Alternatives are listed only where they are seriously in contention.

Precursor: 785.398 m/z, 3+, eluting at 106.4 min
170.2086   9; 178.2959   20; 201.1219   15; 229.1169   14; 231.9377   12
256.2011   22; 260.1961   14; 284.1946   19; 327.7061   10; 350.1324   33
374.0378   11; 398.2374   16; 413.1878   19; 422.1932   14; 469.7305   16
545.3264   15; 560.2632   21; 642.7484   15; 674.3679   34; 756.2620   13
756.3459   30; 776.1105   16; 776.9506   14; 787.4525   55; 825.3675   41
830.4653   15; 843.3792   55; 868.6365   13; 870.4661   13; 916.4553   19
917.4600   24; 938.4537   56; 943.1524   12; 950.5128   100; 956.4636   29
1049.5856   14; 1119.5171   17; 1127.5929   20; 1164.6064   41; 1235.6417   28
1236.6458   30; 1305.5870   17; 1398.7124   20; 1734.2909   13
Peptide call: (cam)-IINDDQSLYADVYLEDGLIK - medium
Neutral mass: 2353.172 Da
Annotation: 260.1961 = y2, 545.3264 = y5, 674.3679 = y6, 787.4525 = y7, 950.5128 = y8, 1049.5856 = y9, 1164.6064 = y10, 1235.6417 = y11, 1398.7124 = y12, 284.1946 = b2, 398.2374 = b3, 756.3459 = b6, 843.3792 = b7, 956.4636 = b8, 1119.5171 = b9, 1305.5870 = b11, 825.3675 = b7-H2O, 938.4537 = b8-H2O, 256.2011 = a2, 201.1219 = int. SL, 350.1324 = int. YAD, 1236.6458 = y11 13C

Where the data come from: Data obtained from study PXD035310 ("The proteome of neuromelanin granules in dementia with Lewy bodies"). Sample source (organism): Homo sapiens. The protein sample was treated with trypsin for digestion. Fragmentation was carried out by HCD, with Orbitrap Fusion Lumos as the instrument.